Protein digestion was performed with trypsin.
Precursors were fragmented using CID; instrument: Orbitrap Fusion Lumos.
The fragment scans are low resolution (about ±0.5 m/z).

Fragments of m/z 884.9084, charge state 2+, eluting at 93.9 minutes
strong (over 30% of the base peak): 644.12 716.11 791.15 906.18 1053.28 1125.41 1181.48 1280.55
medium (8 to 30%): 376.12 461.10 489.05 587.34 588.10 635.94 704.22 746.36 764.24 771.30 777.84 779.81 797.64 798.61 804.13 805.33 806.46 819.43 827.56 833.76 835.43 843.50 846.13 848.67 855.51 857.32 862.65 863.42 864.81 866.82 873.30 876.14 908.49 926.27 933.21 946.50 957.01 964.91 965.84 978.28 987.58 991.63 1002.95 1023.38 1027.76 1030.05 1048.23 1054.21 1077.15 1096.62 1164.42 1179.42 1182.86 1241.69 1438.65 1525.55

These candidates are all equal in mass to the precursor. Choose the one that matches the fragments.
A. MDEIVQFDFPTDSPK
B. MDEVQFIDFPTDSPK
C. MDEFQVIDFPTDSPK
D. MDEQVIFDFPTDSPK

Best fit: A
Matched b and y ions by option: 16 for A, 10 for B, 10 for C and 12 for D.

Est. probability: 0.99
Annotated peaks: 1181.48 y10 | 1280.55 y11 | 1053.28 y9 | 906.18 y8 | 644.12 y6 | 791.15 y7 | 1125.41 b9 | 716.11 b6 | 863.42 b7 | 489.05 b4 | 588.10 b5 | 978.28 b8 | 376.12 b3 | 461.10 a4 | 1164.42 y10-NH3 | 819.43 y14^2 | 1438.65 b12 | 1525.55 b13 | 1054.21 y9 iso1 | 846.13 b7-NH3